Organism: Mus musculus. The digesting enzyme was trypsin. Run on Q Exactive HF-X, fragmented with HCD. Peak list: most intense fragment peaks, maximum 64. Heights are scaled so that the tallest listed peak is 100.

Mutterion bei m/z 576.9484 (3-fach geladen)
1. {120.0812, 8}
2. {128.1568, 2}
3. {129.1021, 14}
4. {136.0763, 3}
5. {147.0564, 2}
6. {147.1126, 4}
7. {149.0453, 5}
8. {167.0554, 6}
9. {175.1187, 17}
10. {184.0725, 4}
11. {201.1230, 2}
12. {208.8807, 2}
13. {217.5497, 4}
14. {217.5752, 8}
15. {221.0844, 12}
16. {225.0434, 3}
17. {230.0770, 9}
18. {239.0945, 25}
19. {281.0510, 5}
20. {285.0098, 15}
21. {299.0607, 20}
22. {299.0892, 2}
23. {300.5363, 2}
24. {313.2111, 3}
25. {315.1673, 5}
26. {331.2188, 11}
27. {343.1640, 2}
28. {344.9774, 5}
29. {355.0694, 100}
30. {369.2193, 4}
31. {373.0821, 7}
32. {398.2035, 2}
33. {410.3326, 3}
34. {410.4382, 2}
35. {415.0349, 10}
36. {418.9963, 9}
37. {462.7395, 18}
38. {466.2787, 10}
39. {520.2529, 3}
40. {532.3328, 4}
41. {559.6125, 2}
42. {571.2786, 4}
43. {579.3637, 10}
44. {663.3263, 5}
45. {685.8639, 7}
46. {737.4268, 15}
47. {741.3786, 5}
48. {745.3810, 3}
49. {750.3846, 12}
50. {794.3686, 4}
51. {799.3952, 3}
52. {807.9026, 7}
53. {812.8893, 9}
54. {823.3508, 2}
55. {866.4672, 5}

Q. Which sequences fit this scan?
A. NDENRSFEGTLYKR
Conf.: 0.99
Lower-ranked matches: none close

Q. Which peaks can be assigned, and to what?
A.
- 120.0812: imm. F
- 136.0763: imm. Y
- 175.1187: y1
- 230.0770: b2
- 369.2193: y6++
- 466.2787: y3
- 520.2529: internal RSFE
- 571.2786: precursor-NH3+++
- 579.3637: y4
- 685.8639: y11++
- 737.4268: y6
- 741.3786: y12-H2O++
- 750.3846: y12++
- 799.3952: y13-NH3++
- 807.9026: y13++
- 866.4672: y7

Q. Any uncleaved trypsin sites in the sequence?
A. 2, C-terminal to R5 and K13.